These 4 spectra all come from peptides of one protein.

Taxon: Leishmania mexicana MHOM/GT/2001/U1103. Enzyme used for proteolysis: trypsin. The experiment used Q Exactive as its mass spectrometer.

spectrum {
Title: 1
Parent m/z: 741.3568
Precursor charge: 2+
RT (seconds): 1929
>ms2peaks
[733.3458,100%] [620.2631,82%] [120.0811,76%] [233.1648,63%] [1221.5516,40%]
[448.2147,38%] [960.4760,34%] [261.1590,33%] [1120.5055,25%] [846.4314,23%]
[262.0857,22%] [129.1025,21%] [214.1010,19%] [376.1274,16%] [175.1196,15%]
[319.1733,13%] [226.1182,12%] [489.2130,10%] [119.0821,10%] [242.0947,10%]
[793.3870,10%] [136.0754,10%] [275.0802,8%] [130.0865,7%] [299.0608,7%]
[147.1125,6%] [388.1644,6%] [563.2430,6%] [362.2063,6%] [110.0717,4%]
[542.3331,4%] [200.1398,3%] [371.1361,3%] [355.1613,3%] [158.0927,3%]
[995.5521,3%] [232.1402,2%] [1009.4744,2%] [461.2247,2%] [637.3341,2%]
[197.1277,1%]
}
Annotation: 120.0811 immonium F | 158.0927 y1-NH3 | 175.1196 y1 | 232.1402 y2 | 233.1648 a2 | 261.1590 b2 | 262.0857 int(TC(+57.02)) | 275.0802 int(C(+57.02)N) | 319.1733 y3 | 362.2063 b3 | 376.1274 int(TC(+57.02)N) | 388.1644 int(C(+57.02)NI) | 448.2147 y4 | 489.2130 int(LTC(+57.02)N) | 563.2430 y5 | 620.2631 y6 | 733.3458 y7 | 846.4314 y8 | 960.4760 y9 | 1120.5055 y10 | 1221.5516 y11
Best hit: FLTC(+57.02)NIIGDESGR 0.99

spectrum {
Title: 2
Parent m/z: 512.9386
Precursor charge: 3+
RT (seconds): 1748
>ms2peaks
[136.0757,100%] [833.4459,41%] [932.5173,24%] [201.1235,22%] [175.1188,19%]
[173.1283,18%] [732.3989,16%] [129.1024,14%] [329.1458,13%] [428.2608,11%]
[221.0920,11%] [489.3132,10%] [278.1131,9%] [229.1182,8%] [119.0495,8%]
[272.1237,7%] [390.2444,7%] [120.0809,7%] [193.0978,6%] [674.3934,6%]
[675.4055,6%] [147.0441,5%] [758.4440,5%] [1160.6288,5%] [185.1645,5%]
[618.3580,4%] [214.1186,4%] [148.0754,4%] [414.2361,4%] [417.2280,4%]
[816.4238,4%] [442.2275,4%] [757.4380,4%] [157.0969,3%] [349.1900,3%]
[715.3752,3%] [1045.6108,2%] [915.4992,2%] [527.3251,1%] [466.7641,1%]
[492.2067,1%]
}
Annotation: 129.1024 int(GV-CO) | 136.0757 immonium Y | 157.0969 int(GV) | 173.1283 int(VT-CO) | 175.1188 y1 | 193.0978 a2 | 201.1235 int(VT) | 214.1186 int(GGV) | 221.0920 b2 | 229.1182 int(DI) | 272.1237 int(GVD) | 278.1131 b3 | 329.1458 int(GGVD) | 390.2444 y3 | 417.2280 y7 2+ | 466.7641 y8 2+ | 489.3132 y4 | 492.2067 b5 | 618.3580 y5 | 715.3752 y6-NH3 | 732.3989 y6 | 816.4238 y7-NH3 | 833.4459 y7 | 915.4992 y8-NH3 | 932.5173 y8 | 1045.6108 y9 | 1160.6288 y10
Best hit: YGGVDIVTNEVSKR 0.99

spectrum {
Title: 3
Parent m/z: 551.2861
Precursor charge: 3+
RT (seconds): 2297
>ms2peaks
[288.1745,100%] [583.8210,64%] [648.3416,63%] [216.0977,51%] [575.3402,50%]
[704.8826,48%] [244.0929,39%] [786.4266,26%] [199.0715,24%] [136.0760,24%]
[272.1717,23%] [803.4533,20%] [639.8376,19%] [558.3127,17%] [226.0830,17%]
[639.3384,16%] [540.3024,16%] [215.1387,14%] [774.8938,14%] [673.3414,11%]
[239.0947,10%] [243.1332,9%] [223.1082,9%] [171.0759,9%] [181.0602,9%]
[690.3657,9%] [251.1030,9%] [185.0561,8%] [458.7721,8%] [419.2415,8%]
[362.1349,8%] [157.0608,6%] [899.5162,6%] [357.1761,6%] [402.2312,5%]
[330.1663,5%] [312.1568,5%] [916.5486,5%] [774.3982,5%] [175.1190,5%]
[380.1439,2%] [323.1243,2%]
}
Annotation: 136.0760 immonium Y | 175.1190 y1 | 215.1387 int(EL-CO) | 216.0977 a2 | 223.1082 int(SY-CO) | 226.0830 b2-H2O | 243.1332 int(EL) | 244.0929 b2 | 251.1030 int(SY) | 272.1717 y2 | 288.1745 y4 2+ | 312.1568 int(LES-H2O) | 330.1663 int(LES) | 357.1761 b3 | 362.1349 int(ESY-H2O) | 380.1439 int(ESY) | 402.2312 y6 2+ | 458.7721 y7 2+ | 540.3024 y8 2+ | 558.3127 y4-NH3 | 575.3402 y4 | 583.8210 y9 2+ | 639.3384 y10-H2O 2+ | 639.8376 y10-H2O 2+ isotope | 648.3416 y10 2+ | 673.3414 y5-NH3 | 690.3657 y5 | 704.8826 y11 2+ | 786.4266 y6-NH3 | 803.4533 y6 | 899.5162 y7-NH3
Best hit: NELESYILDFRPR 0.99

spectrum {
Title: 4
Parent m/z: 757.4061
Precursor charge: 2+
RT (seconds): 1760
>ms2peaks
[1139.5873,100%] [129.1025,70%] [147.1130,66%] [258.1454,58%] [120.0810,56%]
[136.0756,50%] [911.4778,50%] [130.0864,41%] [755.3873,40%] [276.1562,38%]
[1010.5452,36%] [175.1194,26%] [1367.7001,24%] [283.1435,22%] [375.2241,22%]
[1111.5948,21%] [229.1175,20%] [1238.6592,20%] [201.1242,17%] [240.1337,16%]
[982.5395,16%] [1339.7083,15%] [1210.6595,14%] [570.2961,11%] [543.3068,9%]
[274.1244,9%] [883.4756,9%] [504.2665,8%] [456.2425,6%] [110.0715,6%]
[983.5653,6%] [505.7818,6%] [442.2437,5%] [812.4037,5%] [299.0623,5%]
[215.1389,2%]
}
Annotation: 129.1025 y1-H2O | 130.0864 y1-NH3 | 147.1130 y1 | 201.1242 int(VE-CO) | 229.1175 int(VE) | 258.1454 y2-H2O | 274.1244 b2 | 276.1562 y2 | 375.2241 y3 | 456.2425 b8 2+ | 504.2665 y4 | 505.7818 b9 2+ | 543.3068 b4 | 570.2961 b10 2+ | 755.3873 b6 | 812.4037 b7 | 911.4778 b8 | 1010.5452 b9 | 1111.5948 a10 | 1139.5873 b10 | 1210.6595 a11 | 1238.6592 b11 | 1339.7083 a12 | 1367.7001 b12
Best hit: IC(+57.02)IRPDGVVEVEK 0.99

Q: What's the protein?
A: Heat shock protein (LMXM_18_1370, E9ARS1).

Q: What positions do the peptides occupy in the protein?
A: YGGVDIVTNEVSKR (20-33), FLTCNIIGDESGR (86-98), ICIRPDGVVEVEK (502-514), NELESYILDFRPR (608-620).

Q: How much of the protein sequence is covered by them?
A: The peptides include 53 of the 823 residues of the protein (6%).